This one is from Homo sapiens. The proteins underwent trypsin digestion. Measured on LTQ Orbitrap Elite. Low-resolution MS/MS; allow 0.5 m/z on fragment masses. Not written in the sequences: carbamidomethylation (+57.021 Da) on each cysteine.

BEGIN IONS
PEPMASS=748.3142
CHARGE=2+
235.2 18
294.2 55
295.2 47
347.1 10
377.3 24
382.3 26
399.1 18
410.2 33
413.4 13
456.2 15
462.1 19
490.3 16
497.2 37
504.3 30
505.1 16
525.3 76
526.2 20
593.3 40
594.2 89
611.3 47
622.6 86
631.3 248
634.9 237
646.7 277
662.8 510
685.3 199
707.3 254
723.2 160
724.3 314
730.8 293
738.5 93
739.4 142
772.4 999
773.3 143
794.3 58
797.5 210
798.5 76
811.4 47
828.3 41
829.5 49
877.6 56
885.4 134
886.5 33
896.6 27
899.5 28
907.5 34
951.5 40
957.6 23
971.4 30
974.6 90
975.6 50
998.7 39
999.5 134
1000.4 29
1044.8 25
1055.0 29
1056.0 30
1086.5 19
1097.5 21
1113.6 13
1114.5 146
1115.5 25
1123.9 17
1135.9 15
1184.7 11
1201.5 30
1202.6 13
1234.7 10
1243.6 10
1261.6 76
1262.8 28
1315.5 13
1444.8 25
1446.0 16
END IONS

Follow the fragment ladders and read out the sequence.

The 2+ precursor ion, m/z 748.3142, has neutral mass 1494.614 Da.

y ions in order from the C-terminus, measured from water plus a proton (19.018):
y? 410.2: +391.2 = an unresolved gap
y? 525.3: +115.1 = D
y? 685.3: +160.0 = C(+57.02)
y? 772.4: +87.1 = S
y? 885.4: +113.0 = L/I
y? 999.5: +114.1 = N
y? 1114.5: +115.0 = D
y? 1261.6: +147.1 = F
MH+ - last y ion: 234.0 = perhaps A + Y, or F + S, or H + P, or M(+15.99) + S (order unknown)

Starting from a proton (1.007), the b series reads from the N-terminus:
b2 235.2: +234.2 = perhaps A + Y, or F + S, or H + P, or M(+15.99) + S (order unknown)
b3 382.3: +147.1 = F
b4 497.2: +114.9 = D
b5 611.3: +114.1 = N
b6 724.3: +113.0 = L/I
b7 811.4: +87.1 = S
b8 971.4: +160.0 = C(+57.02)
b9 1086.5: +115.1 = D
b10 1201.5: +115.0 = D
b11 1315.5: +114.0 = N
End of the b ladder to MH+ - H2O: 162.1 = an unresolved gap

From these steps alone: [234.2 Da]FDNLSCDDN[162.1 Da]. I and L are not distinguished.

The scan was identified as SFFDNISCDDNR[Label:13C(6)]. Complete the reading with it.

SF accounts for the 234.2 gap (calc. 234.100).
R[Label:13C(6)] accounts for the 162.1 gap (calc. 162.121).
The whole peptide comes to 1494.614 Da, against 1494.614 measured.

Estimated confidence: 99%
Assigned peaks:
410.2: y3
525.3: y4
685.3: y5
772.4: y6
885.4: y7
999.5: y8
1114.5: y9
1261.6: y10
631.3: y10(2+)
235.2: b2
382.3: b3
497.2: b4
611.3: b5
724.3: b6
811.4: b7
971.4: b8
1086.5: b9
1201.5: b10
1315.5: b11
1097.5: y9-NH3
1243.6: y10-H2O
593.3: b5-H2O
594.2: b5-NH3
707.3: b6-NH3
794.3: b7-NH3
739.4: precursor-H2O(2+)
526.2: y4 M+1
773.3: y6 M+1
886.5: y7 M+1
1000.4: y8 M+1
1115.5: y9 M+1
1202.6: b10 M+1